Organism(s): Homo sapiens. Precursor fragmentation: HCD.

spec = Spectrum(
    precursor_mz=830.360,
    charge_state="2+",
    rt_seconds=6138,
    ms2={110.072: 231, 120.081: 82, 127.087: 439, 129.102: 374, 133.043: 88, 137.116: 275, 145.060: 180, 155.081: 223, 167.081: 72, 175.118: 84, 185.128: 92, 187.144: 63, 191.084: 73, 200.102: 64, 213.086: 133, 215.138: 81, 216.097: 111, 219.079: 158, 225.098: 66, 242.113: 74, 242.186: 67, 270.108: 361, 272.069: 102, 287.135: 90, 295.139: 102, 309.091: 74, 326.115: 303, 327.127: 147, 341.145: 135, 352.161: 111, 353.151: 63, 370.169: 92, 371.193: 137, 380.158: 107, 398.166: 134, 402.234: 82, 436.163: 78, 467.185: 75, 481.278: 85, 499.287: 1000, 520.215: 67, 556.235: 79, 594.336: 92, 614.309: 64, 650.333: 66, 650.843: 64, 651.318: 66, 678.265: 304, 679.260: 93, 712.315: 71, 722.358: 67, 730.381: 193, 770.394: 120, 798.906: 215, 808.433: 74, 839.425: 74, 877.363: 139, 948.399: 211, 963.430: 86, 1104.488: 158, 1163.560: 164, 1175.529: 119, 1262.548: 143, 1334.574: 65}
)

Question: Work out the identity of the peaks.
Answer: imm H (110.072) | imm F (120.081) | a2 (127.087) | imm C(cam) (133.043) | b2 (155.081) | int. GAS (216.097) | a3 (242.113) | b3 (270.108) | int. GASA (287.135) | y2 (326.115) | b4 (327.127) | int. PN[+0.9840]GA (341.145) | a5 (370.169) | b5-H2O (380.158) | b5 (398.166) | y3-H2O (436.163) | b6-H2O (467.185) | b7 (556.235) | y5 (678.265) | y7 (877.363) | y8 (948.399) | y10 (1104.488) | y11 (1175.529) | y12 (1262.548)

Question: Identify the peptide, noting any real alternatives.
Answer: GPN[+0.9840]GASAGVAAQHSQC[+57.0215]F (99%)

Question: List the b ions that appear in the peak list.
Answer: b2, b3, b4, b5 and b7.

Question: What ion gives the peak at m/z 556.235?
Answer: It is b7 at m/z 556.235: the first 7 residues (GPNGASA), charge 1+.

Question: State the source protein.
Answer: Pyruvate dehydrogenase E1 component subunit beta, mitochondrial (PDHB, P11177), residues 146 to 162.

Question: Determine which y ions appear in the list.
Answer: y2, y5, y7, y8, y10, y11 and y12.